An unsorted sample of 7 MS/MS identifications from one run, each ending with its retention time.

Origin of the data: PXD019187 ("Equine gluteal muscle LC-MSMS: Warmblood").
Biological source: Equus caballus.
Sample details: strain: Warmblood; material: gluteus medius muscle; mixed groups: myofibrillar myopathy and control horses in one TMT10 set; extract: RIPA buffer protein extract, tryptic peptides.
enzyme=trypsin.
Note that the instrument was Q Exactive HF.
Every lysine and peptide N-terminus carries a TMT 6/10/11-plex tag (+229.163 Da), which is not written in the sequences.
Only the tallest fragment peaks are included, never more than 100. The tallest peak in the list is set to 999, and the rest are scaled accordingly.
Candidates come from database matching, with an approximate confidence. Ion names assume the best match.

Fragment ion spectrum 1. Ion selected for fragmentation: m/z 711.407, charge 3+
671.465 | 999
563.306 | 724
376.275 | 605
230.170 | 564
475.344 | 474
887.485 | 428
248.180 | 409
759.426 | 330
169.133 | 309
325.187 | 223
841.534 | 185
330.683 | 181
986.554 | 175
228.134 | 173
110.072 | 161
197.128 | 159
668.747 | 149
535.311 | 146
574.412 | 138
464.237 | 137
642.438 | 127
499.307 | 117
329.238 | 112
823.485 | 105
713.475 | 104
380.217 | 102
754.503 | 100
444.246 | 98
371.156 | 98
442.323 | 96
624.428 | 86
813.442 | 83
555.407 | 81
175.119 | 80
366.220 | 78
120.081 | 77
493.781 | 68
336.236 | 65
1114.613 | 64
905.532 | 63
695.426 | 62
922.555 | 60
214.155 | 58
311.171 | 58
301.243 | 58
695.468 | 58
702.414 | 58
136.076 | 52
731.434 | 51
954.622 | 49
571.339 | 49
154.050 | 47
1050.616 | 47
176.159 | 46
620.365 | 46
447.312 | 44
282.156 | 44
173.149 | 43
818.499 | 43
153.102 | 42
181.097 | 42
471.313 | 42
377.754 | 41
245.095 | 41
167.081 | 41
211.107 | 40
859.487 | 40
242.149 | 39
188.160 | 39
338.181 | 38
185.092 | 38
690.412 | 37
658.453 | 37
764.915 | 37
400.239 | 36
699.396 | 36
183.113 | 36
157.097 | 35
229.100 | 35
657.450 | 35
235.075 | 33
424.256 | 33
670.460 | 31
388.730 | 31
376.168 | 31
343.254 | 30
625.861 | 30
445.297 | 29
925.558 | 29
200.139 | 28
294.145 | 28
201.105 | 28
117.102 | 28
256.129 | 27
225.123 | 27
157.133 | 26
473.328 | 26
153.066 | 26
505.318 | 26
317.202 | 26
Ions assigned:
376.275: y1
475.344: y2
574.412: y3
671.465: y4
336.236: y4 2+
818.499: y5
905.532: y6
317.202: b1
464.237: b2
563.306: b3
759.426: b5
887.485: b6
986.554: b7
1114.613: b8
754.503: y5-CH4SO
841.534: y6-CH4SO
954.622: y7-CH4SO
400.239: b2-CH4SO
499.307: b3-CH4SO
695.426: b5-CH4SO
823.485: b6-CH4SO
922.555: b7-CH4SO
1050.616: b8-CH4SO
535.311: a3
731.434: a5
859.487: a6
169.133: internal-VP-CO
197.128: internal-VP
200.139: internal-VQ-CO
214.155: internal-QL-CO
228.134: internal-VQ
235.075: internal-SM[Oxidation]
242.149: internal-QL
245.095: internal-M[Oxidation]P
325.187: internal-PVQ
424.256: internal-VPVQ
230.170: cleaved tag
Matches:
1. SM[Oxidation]VPVQVQLSM[Oxidation]PVVK, probability 99%
RT: 65.4 min

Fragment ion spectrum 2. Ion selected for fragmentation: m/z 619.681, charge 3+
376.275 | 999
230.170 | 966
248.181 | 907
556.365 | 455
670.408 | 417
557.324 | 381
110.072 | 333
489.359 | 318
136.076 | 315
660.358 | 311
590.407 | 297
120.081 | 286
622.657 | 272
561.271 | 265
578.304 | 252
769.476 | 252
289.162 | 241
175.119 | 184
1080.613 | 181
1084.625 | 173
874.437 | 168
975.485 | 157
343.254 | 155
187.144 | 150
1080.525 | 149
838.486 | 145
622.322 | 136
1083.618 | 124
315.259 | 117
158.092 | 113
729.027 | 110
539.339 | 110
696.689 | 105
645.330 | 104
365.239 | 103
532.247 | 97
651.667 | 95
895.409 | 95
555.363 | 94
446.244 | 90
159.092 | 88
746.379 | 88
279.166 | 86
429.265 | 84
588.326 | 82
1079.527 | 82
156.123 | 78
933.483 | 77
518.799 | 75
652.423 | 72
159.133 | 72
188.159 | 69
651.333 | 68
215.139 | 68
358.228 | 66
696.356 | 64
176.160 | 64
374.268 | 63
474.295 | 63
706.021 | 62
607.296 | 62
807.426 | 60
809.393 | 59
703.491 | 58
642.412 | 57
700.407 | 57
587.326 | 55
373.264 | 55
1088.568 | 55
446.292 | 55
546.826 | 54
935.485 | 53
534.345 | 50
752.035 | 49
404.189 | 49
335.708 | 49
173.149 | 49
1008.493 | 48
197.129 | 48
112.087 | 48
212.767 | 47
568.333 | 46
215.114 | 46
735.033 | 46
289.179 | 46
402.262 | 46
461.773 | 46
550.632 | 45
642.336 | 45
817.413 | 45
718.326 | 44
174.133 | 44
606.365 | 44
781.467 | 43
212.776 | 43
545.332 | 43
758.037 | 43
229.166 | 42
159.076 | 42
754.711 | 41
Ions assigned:
175.119: y1
289.162: y3
404.189: y4
532.247: y5
645.330: y6
746.379: y7
817.413: y8
874.437: y9
975.485: y10
1088.568: y11
358.228: b1
429.265: b2
557.324: b3
670.408: b4
769.476: b5
158.092: y1-NH3
215.114: y2-NH3
642.412: a4
112.087: immonium R-NH3
230.170: cleaved tag
Matches:
1. QAQLVITGATLQDGGR, probability 99%
Probable co-eluting peptide: LMADFQAGR (2+), giving b2 474.295, b3 545.332, y5 578.304, b4 660.358, b5 807.426, y8 895.409, b6 935.485
RT: 61.3 min

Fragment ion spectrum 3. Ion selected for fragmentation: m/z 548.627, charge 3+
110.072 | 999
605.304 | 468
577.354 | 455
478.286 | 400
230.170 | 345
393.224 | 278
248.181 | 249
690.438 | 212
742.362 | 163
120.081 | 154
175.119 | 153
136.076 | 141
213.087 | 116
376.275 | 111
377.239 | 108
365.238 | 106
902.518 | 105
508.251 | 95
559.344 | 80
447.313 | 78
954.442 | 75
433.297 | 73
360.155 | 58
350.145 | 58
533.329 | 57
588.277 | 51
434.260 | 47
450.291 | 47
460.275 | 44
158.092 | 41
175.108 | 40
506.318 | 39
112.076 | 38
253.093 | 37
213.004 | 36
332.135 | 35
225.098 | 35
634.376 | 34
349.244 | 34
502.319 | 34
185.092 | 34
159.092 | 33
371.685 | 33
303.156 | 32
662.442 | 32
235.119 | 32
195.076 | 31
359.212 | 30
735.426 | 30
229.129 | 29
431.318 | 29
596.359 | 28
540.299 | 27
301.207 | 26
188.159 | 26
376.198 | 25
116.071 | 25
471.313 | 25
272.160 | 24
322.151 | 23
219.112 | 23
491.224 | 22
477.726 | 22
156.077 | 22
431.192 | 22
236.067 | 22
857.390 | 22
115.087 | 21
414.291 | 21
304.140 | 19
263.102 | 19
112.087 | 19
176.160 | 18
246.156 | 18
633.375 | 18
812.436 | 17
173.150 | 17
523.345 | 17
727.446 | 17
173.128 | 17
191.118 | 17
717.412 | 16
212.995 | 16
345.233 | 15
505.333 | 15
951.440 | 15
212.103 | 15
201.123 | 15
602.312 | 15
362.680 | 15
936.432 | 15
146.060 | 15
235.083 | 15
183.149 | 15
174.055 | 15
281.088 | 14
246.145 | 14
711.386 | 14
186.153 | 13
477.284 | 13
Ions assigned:
175.119: y1
246.156: y2
393.224: y3
508.251: y4
605.304: y5
303.156: y5 2+
742.362: y6
371.685: y6 2+
857.390: y7
954.442: y8
477.726: y8 2+
377.239: b1
478.286: b2
577.354: b3
690.438: b4
902.518: b6
158.092: y1-NH3
229.129: y2-NH3
376.198: y3-NH3
491.224: y4-NH3
588.277: y5-NH3
362.680: y6-H2O 2+
936.432: y8-H2O
460.275: b2-H2O
559.344: b3-H2O
349.244: a1
450.291: a2
662.442: a4
173.128: internal-TV-CO
185.092: internal-PD-CO
191.118: internal-FA-CO
201.123: internal-TV
213.087: internal-PD
219.112: internal-FA
225.098: internal-DH-CO
235.119: internal-HP
253.093: internal-DH
263.102: internal-DF
350.145: internal-PDH
360.155: internal-PDF
431.192: internal-PDFA
110.072: immonium H
112.087: immonium R-NH3
120.081: immonium F
230.170: cleaved tag
Matches:
1. FTVIPDHPDFAR, probability 99%
Probable co-eluting peptide: YLQTVTDYGK (3+), giving y1 376.275, y2 433.297, b2 506.318, y3 596.359, b3 634.376, y4 711.386, b4 735.426, y5 812.436
RT: 64.6 min

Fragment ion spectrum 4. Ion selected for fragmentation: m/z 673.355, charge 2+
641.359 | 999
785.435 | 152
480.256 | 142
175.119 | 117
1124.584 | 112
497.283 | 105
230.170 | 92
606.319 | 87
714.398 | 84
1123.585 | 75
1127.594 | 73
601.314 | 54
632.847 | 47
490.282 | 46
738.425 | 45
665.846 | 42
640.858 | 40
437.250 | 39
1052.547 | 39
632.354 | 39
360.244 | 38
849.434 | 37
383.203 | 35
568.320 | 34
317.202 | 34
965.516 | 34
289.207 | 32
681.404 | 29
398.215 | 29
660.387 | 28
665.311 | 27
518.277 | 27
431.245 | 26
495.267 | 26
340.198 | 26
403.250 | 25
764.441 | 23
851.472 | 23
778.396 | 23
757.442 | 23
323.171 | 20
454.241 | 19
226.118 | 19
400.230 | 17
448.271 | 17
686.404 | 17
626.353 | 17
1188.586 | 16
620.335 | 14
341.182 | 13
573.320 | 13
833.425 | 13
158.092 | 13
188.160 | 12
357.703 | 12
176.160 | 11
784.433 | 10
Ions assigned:
175.119: y1
400.230: y3
497.283: y4
568.320: y5
681.404: y6
317.202: b1
431.245: b2
518.277: b3
665.311: b4
778.396: b5
849.434: b6
158.092: y1-NH3
383.203: y3-NH3
480.256: y4-NH3
764.441: y7-CH4SO
851.472: y8-CH4SO
965.516: y9-CH4SO
601.314: b4-CH4SO
714.398: b5-CH4SO
785.435: b6-CH4SO
289.207: a1
403.250: a2
490.282: a3
641.359: precursor-CH4SO 2+
323.171: internal-PPQ
230.170: cleaved tag
Matches:
1. SNSM[Oxidation]LAPPQR, probability 99%
RT: 32.5 min

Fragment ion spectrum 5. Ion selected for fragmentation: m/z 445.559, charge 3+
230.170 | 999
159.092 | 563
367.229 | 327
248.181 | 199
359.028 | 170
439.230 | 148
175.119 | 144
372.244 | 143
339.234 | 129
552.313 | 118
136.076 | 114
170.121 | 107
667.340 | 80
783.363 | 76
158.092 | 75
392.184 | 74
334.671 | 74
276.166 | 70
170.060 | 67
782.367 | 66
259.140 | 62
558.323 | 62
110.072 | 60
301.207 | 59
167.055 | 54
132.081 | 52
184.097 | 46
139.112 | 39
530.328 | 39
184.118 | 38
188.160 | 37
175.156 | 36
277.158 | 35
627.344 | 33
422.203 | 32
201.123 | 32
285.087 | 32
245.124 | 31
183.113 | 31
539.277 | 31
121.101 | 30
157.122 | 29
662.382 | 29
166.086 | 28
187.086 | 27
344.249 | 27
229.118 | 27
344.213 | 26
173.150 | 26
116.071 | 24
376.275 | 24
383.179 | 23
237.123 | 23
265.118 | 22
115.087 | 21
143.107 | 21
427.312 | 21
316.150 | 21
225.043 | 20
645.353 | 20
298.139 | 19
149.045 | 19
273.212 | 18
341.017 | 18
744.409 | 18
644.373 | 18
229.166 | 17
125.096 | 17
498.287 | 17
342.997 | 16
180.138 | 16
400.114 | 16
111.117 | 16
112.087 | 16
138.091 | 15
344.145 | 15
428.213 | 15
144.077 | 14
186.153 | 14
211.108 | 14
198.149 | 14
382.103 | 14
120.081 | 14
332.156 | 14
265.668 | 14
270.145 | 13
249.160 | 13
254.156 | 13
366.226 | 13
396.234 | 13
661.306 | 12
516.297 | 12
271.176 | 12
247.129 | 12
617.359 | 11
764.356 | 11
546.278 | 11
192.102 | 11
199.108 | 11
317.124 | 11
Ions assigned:
175.119: y1
276.166: y2
439.230: y3
552.313: y4
667.340: y5
782.367: y6
367.229: b1
184.118: b1 2+
277.158: b2 2+
334.671: b3 2+
783.363: b4
392.184: b4 2+
158.092: y1-NH3
259.140: y2-NH3
422.203: y3-NH3
764.356: y6-H2O
383.179: b4-H2O 2+
339.234: a1
201.123: internal-DL-CO
229.118: internal-DL
237.123: internal-YT-CO
265.118: internal-YT
344.145: internal-DDL
110.072: immonium H
112.087: immonium R-NH3
136.076: immonium Y
159.092: immonium W
230.170: cleaved tag
Matches:
1. HWDDLYTR, probability 99%
RT: 51.1 min

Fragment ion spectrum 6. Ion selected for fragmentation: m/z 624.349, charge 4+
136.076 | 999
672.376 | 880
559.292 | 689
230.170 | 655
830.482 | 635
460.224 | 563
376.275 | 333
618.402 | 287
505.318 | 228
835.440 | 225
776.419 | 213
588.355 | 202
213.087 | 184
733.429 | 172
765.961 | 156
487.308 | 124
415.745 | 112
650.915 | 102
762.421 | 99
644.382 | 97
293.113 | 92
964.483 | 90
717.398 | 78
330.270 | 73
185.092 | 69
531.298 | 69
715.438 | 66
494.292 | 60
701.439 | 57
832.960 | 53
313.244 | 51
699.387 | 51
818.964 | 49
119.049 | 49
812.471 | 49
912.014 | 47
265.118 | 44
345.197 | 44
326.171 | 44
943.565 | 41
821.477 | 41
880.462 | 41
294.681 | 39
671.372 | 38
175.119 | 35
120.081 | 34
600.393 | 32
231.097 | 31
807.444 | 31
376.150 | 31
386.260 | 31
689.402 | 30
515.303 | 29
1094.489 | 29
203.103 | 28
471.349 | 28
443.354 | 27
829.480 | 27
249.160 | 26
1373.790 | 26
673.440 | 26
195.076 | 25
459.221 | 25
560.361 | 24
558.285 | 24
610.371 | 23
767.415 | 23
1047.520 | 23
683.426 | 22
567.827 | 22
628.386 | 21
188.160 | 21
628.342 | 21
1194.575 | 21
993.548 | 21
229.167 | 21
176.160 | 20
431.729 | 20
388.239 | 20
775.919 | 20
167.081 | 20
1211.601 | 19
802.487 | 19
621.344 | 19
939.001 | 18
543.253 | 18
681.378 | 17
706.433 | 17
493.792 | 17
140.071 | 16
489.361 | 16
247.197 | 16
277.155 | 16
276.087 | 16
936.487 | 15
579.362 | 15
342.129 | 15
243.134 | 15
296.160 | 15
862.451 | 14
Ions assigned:
376.275: y1
505.318: y2
618.402: y3
733.429: y4
830.482: y5
415.745: y5 2+
943.565: y6
650.915: y7 2+
715.438: y8 2+
765.961: y9 2+
912.014: y11 2+
717.398: y14 3+
345.197: b1
460.224: b2
559.292: b3
672.376: b4
835.440: b5
964.483: b6
1194.575: b8
776.419: b9 2+
832.960: b10 2+
939.001: b12 2+
487.308: y2-H2O
600.393: y3-H2O
812.471: y5-H2O
706.433: y8-H2O 2+
821.477: y10-H2O 2+
1047.520: b7-H2O
767.415: b9-H2O 2+
531.298: a3
644.382: a4
807.444: a5
936.487: a6
185.092: internal-PD-CO
203.103: internal-ET-CO
213.087: internal-PD
231.097: internal-ET
243.134: internal-LE
249.160: internal-LY-CO
265.118: internal-YE-CO
277.155: internal-LY
293.113: internal-YE
326.171: internal-LPD
443.354: internal-KL-CO
471.349: internal-KL
588.355: internal-TEK
683.426: internal-KLPD
701.439: internal-TEKL
136.076: immonium Y
230.170: cleaved tag
Matches:
1. DDVLYETEKLPDLEK, probability 99%
RT: 75.8 min

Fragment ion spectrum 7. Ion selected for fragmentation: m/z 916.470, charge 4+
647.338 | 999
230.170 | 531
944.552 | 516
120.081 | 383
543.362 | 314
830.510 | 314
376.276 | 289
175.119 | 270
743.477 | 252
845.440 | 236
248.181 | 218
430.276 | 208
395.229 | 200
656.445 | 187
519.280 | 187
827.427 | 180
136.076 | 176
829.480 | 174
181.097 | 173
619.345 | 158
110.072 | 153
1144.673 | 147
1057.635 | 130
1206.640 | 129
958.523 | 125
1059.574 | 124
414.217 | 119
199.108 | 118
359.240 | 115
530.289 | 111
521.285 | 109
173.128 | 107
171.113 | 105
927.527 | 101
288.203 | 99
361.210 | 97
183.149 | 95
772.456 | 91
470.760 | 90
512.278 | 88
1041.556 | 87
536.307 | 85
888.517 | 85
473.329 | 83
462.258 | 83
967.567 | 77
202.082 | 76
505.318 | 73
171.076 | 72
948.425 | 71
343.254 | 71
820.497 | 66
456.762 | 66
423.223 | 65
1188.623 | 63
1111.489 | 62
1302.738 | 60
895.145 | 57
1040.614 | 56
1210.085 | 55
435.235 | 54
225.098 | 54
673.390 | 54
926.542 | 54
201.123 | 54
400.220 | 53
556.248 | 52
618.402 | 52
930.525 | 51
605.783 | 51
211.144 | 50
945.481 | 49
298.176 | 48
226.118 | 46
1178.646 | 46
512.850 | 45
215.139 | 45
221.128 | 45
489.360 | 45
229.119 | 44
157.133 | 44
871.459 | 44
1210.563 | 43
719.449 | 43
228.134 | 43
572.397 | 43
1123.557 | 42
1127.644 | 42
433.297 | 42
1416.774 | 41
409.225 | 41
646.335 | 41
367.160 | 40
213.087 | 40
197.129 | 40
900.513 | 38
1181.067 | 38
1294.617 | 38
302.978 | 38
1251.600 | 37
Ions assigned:
175.119: y1
288.203: y2
359.240: y3
430.276: y4
543.362: y5
656.445: y6
743.477: y7
830.510: y8
944.552: y9
1057.635: y10
1144.673: y11
1302.738: y13
361.210: b1
462.258: b2
519.280: b3
647.338: b4
845.440: b6
958.523: b7
1059.574: b8
1206.640: b9
1416.774: b11
871.459: b14 2+
1123.557: b18 2+
1181.067: b19 2+
926.542: y9-H2O
927.527: y9-NH3
1040.614: y10-NH3
1127.644: y11-NH3
827.427: b6-H2O
1041.556: b8-H2O
1188.623: b9-H2O
1251.600: b21-NH3 2+
1294.617: b22-H2O 2+
619.345: a4
930.525: a7
1178.646: a9
171.113: internal-PT-CO
173.128: internal-IS-CO
181.097: internal-PT-H2O
183.149: internal-PI-CO
197.129: internal-TI-H2O
199.108: internal-PT
201.123: internal-IS
202.082: internal-NS
211.144: internal-PI
215.139: internal-TI
225.098: internal-SH
226.118: internal-QP
228.134: internal-LN
229.119: internal-LD
298.176: internal-PIS
435.235: internal-PISH
110.072: immonium H
120.081: immonium F
230.170: cleaved tag
Matches:
1. MTGQPTITFPISHTM[Oxidation]LDEDGTSLNSSILAALR, probability 99%
RT: 91.9 min